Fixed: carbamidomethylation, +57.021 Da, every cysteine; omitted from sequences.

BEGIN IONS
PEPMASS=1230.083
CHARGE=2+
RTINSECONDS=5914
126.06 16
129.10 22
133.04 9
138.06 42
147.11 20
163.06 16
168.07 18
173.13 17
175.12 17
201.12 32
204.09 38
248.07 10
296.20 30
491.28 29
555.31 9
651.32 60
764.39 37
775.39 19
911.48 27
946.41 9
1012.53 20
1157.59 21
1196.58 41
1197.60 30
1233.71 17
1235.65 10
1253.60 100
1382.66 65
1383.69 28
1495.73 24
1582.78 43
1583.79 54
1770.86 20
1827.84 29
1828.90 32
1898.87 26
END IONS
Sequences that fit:
1. VTLSCAGGMSLEGPSTFLCGSSLK - 0.99
Elemental formula: C103H171N27O36S3
Calculated mass: 2458.1542 Da
Bonds covered: 15 of 23
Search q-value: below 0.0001
Observed mass: 2458.151 Da
Fragment annotation: 129.10 y1-H2O, 133.04 imm. C(cam), 147.11 y1, 173.13 a2, 201.12 b2, 248.07 int. SC, 296.20 b3-H2O, 491.28 y5, 651.32 y6, 764.39 y7, 911.48 y8, 946.41 b10-H2O, 1012.53 y9, 1196.58 y11, 1253.60 y12, 1382.66 y13, 1495.73 y14, 1582.78 y15, 1583.79 y15 M+1, 1770.86 y17, 1827.84 y18, 1898.87 y19

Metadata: The sample is from Rattus norvegicus. The peptides come from proteins digested with trypsin. Mass spectrometer used: Q Exactive.